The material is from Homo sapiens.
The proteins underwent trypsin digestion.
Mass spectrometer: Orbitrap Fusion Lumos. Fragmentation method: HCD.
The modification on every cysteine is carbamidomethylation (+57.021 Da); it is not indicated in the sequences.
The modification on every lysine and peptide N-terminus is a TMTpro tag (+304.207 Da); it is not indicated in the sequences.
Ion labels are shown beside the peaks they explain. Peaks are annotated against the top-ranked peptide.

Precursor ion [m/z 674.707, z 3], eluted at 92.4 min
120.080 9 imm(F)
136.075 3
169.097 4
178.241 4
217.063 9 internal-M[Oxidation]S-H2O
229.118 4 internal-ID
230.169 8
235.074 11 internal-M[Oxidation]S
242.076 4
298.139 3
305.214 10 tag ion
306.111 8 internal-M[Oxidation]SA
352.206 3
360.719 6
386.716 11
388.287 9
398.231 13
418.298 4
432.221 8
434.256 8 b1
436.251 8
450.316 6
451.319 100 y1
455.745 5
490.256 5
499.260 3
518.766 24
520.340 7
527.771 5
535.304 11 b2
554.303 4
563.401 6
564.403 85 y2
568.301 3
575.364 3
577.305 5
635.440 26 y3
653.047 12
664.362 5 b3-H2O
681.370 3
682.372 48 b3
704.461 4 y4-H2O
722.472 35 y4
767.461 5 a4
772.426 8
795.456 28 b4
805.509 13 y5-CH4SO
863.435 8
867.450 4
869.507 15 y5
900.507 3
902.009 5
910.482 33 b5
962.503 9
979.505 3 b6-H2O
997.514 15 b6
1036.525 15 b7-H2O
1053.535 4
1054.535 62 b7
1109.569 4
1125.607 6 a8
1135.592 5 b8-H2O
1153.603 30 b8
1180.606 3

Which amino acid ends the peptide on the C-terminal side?
Lysine [K].

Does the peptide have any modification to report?
Yes, as follows: oxidation on M9.

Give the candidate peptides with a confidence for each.
1. ETFIDSGVM[Oxidation]SAIK, 99%